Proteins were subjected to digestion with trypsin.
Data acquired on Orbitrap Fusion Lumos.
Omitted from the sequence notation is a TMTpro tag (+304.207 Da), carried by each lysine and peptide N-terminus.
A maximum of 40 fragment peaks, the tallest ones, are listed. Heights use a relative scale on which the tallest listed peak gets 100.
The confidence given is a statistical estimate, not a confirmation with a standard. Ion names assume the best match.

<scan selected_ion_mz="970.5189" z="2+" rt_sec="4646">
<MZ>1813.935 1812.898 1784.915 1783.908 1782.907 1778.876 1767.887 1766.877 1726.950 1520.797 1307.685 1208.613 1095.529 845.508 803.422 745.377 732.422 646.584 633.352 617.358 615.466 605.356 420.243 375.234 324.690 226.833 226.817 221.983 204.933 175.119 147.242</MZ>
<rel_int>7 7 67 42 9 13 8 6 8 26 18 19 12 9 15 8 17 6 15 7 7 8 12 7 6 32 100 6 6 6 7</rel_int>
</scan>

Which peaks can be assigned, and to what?
y1 +R: 175.119
y3 +SL: 375.234
y5 +LE: 617.358
y7 +GE: 803.422
y9 +YE: 1095.529
y10 +I: 1208.613
y11 +V: 1307.685
y13 +NV: 1520.797
b1 +D: 420.243
b3 +NV: 633.352
b4 +V: 732.422
b5 +I: 845.508
a3: 605.356

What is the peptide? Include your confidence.
DNVVIYEGELESLR
How sure: confident
Runners-up: none

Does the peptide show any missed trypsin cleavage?
None present.